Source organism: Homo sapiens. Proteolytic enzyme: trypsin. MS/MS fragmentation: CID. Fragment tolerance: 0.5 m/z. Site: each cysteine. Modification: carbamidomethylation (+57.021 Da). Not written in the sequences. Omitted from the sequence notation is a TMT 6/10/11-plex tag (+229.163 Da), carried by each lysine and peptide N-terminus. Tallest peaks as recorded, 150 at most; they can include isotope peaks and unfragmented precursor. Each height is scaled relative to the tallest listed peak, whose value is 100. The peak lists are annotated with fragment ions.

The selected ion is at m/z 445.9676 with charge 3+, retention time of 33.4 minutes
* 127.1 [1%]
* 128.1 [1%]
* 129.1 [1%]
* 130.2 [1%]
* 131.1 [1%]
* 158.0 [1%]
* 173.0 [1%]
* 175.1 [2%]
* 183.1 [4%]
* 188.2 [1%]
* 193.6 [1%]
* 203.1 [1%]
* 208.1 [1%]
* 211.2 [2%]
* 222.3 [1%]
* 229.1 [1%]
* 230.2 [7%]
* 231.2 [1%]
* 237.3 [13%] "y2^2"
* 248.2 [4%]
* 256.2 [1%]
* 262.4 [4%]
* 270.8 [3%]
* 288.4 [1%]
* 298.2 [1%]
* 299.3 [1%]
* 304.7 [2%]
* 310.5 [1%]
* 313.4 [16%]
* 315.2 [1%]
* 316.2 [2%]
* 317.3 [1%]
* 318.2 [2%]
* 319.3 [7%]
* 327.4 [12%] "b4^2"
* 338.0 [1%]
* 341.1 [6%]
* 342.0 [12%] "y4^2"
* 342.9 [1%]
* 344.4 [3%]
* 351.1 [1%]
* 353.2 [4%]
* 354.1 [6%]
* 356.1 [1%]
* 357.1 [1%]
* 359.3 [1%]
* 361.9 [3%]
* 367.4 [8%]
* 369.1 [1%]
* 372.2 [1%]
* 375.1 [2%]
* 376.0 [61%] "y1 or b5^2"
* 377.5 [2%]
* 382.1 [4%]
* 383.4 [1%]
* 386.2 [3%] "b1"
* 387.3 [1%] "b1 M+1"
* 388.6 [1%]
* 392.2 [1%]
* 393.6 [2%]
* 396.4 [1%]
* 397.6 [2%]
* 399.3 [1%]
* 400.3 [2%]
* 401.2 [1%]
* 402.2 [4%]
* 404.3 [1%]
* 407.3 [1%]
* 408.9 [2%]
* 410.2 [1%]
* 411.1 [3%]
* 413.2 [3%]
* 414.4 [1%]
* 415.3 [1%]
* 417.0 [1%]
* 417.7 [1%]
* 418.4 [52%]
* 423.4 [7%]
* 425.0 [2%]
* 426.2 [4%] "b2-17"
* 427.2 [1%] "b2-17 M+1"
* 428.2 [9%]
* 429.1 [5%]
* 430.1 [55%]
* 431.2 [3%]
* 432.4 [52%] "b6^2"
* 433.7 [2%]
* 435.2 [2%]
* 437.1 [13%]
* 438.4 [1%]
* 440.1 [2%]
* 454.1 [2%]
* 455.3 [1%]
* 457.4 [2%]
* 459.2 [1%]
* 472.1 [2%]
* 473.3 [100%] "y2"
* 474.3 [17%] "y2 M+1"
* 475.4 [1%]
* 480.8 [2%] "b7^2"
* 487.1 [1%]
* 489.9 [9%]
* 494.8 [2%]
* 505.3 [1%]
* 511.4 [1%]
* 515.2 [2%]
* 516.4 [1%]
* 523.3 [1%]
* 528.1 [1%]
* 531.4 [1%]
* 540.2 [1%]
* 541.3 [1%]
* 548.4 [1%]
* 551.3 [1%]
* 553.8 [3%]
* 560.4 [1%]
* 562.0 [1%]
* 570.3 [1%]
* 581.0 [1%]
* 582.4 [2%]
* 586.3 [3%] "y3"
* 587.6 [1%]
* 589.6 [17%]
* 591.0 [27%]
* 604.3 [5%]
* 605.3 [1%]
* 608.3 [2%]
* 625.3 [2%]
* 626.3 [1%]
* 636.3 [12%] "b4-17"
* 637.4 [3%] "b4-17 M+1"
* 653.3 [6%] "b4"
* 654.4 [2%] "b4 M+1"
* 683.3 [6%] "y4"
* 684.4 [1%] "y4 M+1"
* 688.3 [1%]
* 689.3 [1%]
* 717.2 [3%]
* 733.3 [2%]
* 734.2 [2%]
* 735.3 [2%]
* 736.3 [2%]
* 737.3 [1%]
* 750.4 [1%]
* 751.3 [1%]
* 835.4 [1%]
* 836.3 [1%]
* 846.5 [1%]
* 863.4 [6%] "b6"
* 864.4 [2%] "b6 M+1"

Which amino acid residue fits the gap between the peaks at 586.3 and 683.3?
The difference is 97.0, which corresponds to proline (P), residue mass 97.1.

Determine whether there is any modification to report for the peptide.
Nope.

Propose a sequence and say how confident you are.
#1 RGPLPIPK, almost certain

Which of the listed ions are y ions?
y2, y3 and y4.